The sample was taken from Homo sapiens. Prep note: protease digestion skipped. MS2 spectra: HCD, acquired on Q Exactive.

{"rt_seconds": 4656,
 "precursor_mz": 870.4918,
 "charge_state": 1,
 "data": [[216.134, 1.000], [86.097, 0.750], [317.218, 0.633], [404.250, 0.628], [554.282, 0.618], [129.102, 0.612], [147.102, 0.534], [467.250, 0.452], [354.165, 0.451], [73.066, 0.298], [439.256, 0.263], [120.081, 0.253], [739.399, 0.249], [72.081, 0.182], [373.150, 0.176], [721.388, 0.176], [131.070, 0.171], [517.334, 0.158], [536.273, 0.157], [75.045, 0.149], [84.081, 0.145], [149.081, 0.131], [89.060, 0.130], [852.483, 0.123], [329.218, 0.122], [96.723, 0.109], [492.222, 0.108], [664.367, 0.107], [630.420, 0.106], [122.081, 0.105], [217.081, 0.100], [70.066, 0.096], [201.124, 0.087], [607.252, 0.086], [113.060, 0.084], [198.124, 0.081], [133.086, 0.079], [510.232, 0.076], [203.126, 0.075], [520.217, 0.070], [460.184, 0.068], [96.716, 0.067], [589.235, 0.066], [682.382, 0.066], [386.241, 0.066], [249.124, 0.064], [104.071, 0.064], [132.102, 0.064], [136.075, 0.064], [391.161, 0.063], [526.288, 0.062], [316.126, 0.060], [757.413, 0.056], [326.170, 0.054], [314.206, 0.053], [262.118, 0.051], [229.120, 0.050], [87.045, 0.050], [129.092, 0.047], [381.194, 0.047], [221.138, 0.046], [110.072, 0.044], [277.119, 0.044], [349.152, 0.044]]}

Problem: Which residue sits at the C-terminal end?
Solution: L/I, leucine or isoleucine.

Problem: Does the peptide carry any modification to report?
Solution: Yes, record cyclisation to pyroglutamate on the N-terminus.

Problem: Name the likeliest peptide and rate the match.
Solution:
1. [Gln->pyro-Glu]-QELLSKGL - good
2. [Gln->pyro-Glu]-QEIISKGL - speculative

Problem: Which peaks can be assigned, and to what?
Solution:
216.134 → int SK
86.097 → Imm-L/I
317.218 → y3+
404.250 → y4+
554.282 → b5+
467.250 → b4+
354.165 → b3+
439.256 → a4+
739.399 → b7+
721.388 → b7-H2O+
517.334 → y5+
536.273 → b5-H2O+
84.081 → Imm-K-NH3
852.483 → precursor-H2O+
329.218 → int LSK
664.367 → b6-H2O+
630.420 → y6+
201.124 → int LS
198.124 → int SK-H2O
682.382 → b6+
386.241 → y4-H2O+
132.102 → y1+
526.288 → a5+
326.170 → a3+
314.206 → int LLS

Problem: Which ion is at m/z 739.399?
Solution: At m/z 739.399: b7+, corresponding to the first 7 residues (QELLSKG), charge 1+.